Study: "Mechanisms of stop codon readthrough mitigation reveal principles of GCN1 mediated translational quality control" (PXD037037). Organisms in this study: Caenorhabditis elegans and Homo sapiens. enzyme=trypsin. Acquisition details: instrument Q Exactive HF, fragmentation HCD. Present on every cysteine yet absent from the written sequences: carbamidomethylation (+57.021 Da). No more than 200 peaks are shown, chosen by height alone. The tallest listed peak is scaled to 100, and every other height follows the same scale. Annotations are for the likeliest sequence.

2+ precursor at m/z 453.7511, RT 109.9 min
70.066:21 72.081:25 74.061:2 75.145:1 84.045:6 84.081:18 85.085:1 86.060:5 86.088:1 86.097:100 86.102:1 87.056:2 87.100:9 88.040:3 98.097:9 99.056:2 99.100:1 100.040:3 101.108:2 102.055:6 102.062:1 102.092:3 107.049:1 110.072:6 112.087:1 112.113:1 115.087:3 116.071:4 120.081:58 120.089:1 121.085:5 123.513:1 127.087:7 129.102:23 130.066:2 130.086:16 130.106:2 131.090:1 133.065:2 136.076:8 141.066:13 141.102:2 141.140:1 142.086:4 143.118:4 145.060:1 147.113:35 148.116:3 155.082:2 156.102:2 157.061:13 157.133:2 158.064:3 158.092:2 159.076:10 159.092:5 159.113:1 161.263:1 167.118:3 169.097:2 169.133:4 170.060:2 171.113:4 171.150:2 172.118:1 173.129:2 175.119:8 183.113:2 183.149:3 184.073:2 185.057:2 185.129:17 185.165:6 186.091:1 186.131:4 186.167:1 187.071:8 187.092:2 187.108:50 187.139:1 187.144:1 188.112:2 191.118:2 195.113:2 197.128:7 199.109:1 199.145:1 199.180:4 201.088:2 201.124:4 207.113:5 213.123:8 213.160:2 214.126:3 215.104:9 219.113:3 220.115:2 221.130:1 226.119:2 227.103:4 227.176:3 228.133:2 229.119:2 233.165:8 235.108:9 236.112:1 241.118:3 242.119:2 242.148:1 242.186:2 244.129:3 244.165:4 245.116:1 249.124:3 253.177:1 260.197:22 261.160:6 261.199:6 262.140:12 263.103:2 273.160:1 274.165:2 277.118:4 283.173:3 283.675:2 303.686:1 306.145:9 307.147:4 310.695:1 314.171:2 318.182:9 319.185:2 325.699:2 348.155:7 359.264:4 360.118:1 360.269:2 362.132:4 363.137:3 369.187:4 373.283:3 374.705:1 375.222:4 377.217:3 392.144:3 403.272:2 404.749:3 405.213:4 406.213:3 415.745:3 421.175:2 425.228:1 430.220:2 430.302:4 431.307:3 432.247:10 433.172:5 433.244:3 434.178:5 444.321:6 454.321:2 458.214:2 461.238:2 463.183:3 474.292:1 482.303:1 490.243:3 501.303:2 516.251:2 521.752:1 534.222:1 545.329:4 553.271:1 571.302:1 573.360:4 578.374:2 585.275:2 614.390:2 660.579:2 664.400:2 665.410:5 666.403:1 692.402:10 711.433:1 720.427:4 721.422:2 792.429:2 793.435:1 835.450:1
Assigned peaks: 147.113 y1 +K; 260.197 y2 +L; 373.283 y3 +L; 444.321 y4 +A; 573.360 y5 +E; 720.427 y6 +F; 835.450 y7 +D; 187.071 b2 +AD; 463.183 b4 +FE; 534.222 b5 +A; 129.102 y1-H2O; 130.086 y1-NH3; 242.186 y2-H2O; 159.076 a2; 306.145 a3; 314.171 internal EAL; 348.155 internal FEA; 392.144 internal DFE; 461.238 internal FEAL; 84.045 imm. E-H2O; 84.081 imm. K-NH3; 86.097 imm. L/I; 88.040 imm. D; 101.108 imm. K; 102.055 imm. E; 120.081 imm. F; 85.085 imm. K-NH3 isotope; 87.100 imm. L/I isotope; 121.085 imm. F isotope; 130.106 y1-H2O isotope; 131.090 y1-NH3 isotope; 148.116 y1 isotope; 261.199 y2 isotope; 307.147 a3 isotope
First choice: ADFEALLK
Estimated confidence: 99%
Modifications: none; Chemical formula: C42H67N9O13; Share of listed intensity explained: 40%; Observed mass: 905.488 Da; Residues whose order the peaks leave open: none